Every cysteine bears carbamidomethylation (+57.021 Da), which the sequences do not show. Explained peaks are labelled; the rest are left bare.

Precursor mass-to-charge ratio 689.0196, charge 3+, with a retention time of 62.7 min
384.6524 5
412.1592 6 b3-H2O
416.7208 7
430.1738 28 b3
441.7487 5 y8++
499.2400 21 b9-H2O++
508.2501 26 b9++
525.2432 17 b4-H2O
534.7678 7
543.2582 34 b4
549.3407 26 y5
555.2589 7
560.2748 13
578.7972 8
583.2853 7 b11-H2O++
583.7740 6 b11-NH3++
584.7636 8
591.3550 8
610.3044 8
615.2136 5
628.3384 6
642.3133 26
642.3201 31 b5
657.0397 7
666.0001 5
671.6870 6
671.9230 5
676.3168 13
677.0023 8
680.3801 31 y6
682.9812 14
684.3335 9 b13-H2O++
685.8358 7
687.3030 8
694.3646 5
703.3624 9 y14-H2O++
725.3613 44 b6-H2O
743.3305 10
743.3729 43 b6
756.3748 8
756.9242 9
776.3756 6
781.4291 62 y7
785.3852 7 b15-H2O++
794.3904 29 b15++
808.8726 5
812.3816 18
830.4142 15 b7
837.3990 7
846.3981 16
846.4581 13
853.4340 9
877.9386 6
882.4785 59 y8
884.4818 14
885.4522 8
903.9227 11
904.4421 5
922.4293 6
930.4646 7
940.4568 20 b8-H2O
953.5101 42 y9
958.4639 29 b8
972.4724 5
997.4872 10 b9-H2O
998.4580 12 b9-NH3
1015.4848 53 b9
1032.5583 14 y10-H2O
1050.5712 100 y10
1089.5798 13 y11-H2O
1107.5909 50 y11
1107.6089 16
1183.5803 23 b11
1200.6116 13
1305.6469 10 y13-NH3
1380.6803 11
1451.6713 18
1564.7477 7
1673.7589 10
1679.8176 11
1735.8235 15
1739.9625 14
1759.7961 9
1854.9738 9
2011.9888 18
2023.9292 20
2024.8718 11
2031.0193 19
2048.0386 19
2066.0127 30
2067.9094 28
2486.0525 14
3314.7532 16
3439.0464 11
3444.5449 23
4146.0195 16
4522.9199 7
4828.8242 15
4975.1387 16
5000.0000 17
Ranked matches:
* EYHIVTSQGPATTMAFALK, near certain, 99%
Elemental formula: C93H145N23O28S; Precursor error: +0.9 ppm; Matched intensity: 54%; Backbone bonds with an ion: 13 of 18; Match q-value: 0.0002; Order not fixed by the main ion series: E1-H3, F16-K19

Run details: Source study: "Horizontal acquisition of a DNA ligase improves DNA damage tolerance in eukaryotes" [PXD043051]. Species: Adineta vaga. Conditions of this sample: material: whole animal soluble protein extract. Enzyme used for proteolysis: trypsin. Spectra from timsTOF Pro.